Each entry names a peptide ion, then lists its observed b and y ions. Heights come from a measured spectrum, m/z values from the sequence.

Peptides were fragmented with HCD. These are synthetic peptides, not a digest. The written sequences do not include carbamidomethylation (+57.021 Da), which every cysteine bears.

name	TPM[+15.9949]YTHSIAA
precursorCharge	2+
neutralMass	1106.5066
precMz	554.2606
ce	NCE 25
#Peak m/z;abundance %;ion
161.09;30.5;y2
199.11;6.1;b2
274.18;5.0;y3
417.68;46.9;b7++
455.21;9.5;y8++
474.22;62.6;b8++
498.27;5.2;y5
503.74;50.4;y9++
509.74;100.0;b9++
610.25;4.6;b5
762.38;5.0;y7
834.35;12.9;b7
909.41;11.3;y8
947.43;20.7;b8
1006.47;3.4;y9

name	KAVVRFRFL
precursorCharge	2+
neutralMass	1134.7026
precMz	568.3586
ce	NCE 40
#Peak m/z;abundance %;ion
132.10;100.0;y1
200.14;62.1;b2
279.17;23.3;y2
299.21;48.0;b3
398.28;19.1;b4
419.26;19.2;y6++
429.28;98.8;b7++
435.27;17.7;y3
468.79;25.6;y7++
502.81;17.8;b8++
504.31;25.0;y8++
554.38;21.6;b5
582.34;68.0;y4
701.45;18.8;b6
738.44;7.4;y5
837.51;9.1;y6
936.58;7.1;y7

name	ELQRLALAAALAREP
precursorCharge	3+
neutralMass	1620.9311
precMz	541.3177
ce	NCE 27
#Peak m/z;abundance %;ion
116.07;9.0;y1
243.13;2.1;b2
245.11;0.8;y2
264.15;0.4;b4++
293.17;15.6;y5++
320.69;2.2;b5++
328.69;8.2;y6++
356.21;15.4;b6++
364.21;5.7;y7++
371.19;0.4;b3
399.73;2.0;y8++
401.21;17.4;y3
412.75;23.4;b7++
448.27;46.0;b8++
456.27;0.9;y9++
472.25;100.0;y4
483.79;43.7;b9++
519.31;14.3;b10++
527.29;1.9;b4
575.85;1.1;b11++
585.34;80.4;y5
626.38;2.4;y12++
640.38;2.5;b5
656.37;66.6;y6
689.42;7.3;b13++
690.41;11.4;y13++
711.41;24.4;b6
727.41;43.4;y7
753.94;14.8;b14++
798.45;19.3;y8
824.50;21.7;b7
895.54;21.3;b8
911.53;4.4;y9
966.57;12.6;b9
982.57;0.5;y10
1037.61;15.5;b10

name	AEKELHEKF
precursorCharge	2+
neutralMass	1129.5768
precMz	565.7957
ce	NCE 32
#Peak m/z;abundance %;ion
166.09;20.5;y1
201.09;36.9;b2
294.18;65.4;y2
329.18;11.8;b3
354.69;13.5;b6++
419.21;7.4;b7++
423.22;23.2;y3
458.22;32.4;b4
465.76;100.0;y7++
483.26;88.7;b8++
530.28;27.9;y8++
560.28;49.7;y4
571.31;14.4;b5
673.37;36.5;y5
708.37;48.0;b6
802.41;71.0;y6
837.41;60.4;b7
930.50;72.2;y7
1059.55;9.8;y8

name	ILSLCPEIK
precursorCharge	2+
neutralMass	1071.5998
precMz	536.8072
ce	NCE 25
#Peak m/z;abundance %;ion
147.11;3.2;y1
227.18;63.8;b2
260.20;4.3;y2
314.21;9.4;b3
323.67;0.9;y5++
380.21;1.4;y6++
389.24;0.3;y3
423.72;5.5;y7++
427.29;0.9;b4
480.27;8.2;y8++
486.29;12.7;y4
587.32;0.8;b5
646.32;14.3;y5
759.41;9.2;y6
813.42;0.7;b7
846.44;100.0;y7
926.50;0.4;b8
959.52;12.1;y8

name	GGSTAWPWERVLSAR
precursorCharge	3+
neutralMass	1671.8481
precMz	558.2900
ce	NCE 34
#Peak m/z;abundance %;ion
115.05;2.1;b2
175.12;6.0;y1
202.08;2.3;b3
246.16;0.6;y2
303.13;0.5;b4
333.19;1.6;y3
351.22;3.4;y6++
374.17;1.6;b5
415.75;1.6;y7++
446.27;1.7;y4
508.79;4.6;y8++
545.34;1.6;y5
557.31;100.0;y9++
560.25;1.0;b6
650.35;72.2;y10++
685.87;47.6;y11++
701.44;0.4;y6
736.39;12.7;y12++
779.91;4.3;y13++
1113.62;0.6;y9

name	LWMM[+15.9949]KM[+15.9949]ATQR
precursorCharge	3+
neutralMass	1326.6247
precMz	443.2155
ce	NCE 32
#Peak m/z;abundance %;ion
159.09;85.4;imm(W)
175.12;67.3;y1
300.17;42.1;b2
303.18;21.6;y2
311.65;2.7;y5++
375.70;42.5;y6++
404.23;52.1;y3
431.21;5.3;b3
449.22;55.5;y7++
475.26;100.0;y4
514.74;99.1;y8++
607.78;45.0;y9++
622.30;68.3;y5
750.39;57.3;y6
897.43;13.0;y7

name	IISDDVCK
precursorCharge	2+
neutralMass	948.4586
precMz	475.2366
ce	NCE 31
#Peak m/z;abundance %;ion
147.11;2.9;y1
227.18;17.3;b2
307.14;60.3;y2
314.21;0.8;b3
362.15;0.3;y6++
406.21;14.4;y3
418.69;0.7;y7++
521.24;13.9;y4
544.26;0.2;b5
636.27;6.1;y5
723.30;100.0;y6
836.38;19.3;y7